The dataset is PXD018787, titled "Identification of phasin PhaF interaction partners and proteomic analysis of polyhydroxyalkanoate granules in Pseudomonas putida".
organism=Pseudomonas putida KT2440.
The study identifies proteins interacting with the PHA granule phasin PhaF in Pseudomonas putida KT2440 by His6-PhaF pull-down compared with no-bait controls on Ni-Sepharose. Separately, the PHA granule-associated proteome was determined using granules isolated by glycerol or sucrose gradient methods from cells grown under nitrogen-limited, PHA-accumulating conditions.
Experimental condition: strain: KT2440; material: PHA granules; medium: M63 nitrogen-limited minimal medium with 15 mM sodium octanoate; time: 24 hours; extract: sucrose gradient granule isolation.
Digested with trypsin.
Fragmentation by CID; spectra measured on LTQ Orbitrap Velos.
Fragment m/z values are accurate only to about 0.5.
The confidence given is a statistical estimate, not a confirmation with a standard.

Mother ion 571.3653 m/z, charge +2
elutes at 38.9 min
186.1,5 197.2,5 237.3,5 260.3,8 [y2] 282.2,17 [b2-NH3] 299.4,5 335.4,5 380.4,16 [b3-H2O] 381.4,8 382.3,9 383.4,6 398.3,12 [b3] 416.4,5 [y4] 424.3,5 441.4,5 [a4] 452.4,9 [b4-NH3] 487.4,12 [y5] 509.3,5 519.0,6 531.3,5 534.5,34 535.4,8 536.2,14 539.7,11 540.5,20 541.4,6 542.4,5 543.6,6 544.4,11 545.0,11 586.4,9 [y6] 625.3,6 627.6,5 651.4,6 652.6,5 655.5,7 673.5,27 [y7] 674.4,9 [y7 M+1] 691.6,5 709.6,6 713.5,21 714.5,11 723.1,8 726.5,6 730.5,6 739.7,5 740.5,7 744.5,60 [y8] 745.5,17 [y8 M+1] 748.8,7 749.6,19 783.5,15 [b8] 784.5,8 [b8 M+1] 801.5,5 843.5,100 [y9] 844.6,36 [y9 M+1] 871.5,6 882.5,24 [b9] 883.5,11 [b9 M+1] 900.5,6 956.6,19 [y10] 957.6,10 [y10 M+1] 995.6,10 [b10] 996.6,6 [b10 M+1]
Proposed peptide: K(+57.02)LVASVAGVLK - 55%; alternatively (+57.02)-KLVASVAGVLK - 35%
Localization is not certain.
Neutral mass: 1140.716 Da